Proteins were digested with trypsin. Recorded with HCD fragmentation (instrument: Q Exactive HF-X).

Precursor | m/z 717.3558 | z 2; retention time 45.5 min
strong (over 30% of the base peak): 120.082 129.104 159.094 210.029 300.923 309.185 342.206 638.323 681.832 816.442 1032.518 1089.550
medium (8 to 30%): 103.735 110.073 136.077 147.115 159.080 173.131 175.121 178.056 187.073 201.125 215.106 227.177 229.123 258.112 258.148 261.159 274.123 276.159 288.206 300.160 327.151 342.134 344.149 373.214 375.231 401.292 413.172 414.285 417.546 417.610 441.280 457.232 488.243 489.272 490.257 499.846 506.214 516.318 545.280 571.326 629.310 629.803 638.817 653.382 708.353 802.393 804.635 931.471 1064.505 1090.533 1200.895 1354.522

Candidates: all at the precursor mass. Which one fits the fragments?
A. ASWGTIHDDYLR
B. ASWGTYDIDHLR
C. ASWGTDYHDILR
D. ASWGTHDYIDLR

C: ASWGTDYHDILR. Matched ions (b and y): 8 for A, 9 for B, 12 for C and 9 for D.

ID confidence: almost certain, 99%
Ions assigned:
* 110.073 = immonium H
* 136.077 = immonium Y
* 159.080 = b2+
* 159.094 = immonium W
* 175.121 = y1+
* 288.206 = y2+
* 327.151 = b3-H2O+
* 342.206 = int DIL
* 401.292 = y3+
* 457.232 = y7-H2O++
* 516.318 = y4+
* 545.280 = y9++
* 629.310 = y10-H2O++
* 629.803 = y10-NH3++
* 638.323 = y10++
* 653.382 = y5+
* 681.832 = y11++
* 708.353 = precursor-H2O++
* 816.442 = y6+
* 931.471 = y7+
* 1032.518 = y8+
* 1089.550 = y9+